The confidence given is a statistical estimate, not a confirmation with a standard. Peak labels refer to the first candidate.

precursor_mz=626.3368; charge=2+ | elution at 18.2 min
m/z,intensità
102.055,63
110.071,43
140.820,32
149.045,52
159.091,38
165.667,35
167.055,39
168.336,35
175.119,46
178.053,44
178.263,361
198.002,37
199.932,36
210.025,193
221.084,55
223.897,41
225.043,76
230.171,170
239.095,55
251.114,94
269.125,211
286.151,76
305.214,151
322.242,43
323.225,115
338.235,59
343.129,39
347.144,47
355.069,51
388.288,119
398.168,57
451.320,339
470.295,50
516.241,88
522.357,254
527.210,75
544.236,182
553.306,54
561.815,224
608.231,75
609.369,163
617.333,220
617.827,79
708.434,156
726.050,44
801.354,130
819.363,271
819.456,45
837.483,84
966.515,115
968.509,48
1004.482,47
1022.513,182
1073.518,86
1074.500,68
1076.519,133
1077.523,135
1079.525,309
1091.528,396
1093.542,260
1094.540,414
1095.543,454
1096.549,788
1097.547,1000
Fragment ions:
a1 102.06
immonium W 159.09
b2-NH3 269.13
b2 286.15
cleaved tag 305.21
b3-NH3 398.17
y1 451.32
a4 516.24
y2 522.36
b4-NH3 527.21
b4 544.24
y6-NH3++ 553.31
y6++ 561.82
precursor-H2O++ 617.33
precursor-NH3++ 617.83
y3 708.43
b6 801.35
y4 837.48
y5 966.52
Possible peptides: {"EREEWAK(+304.21)": "99%"}
Modified residues: a TMTpro tag on K7
Elemental formula: C49[13C]7H87N13[15N]2O17
Mass error: +0.8 ppm
Explained intensity: 27%
Cleavages seen: 6 of 6
Taxon: Mus musculus
Measured neutral mass: 1250.659 Da

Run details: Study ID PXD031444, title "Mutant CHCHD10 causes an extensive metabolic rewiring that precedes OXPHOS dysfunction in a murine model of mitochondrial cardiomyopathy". Sample origin: Mus musculus. The sample: material: heart. Enzymatic digestion was performed using trypsin. Fragmentation: HCD; instrument: Orbitrap Fusion Lumos.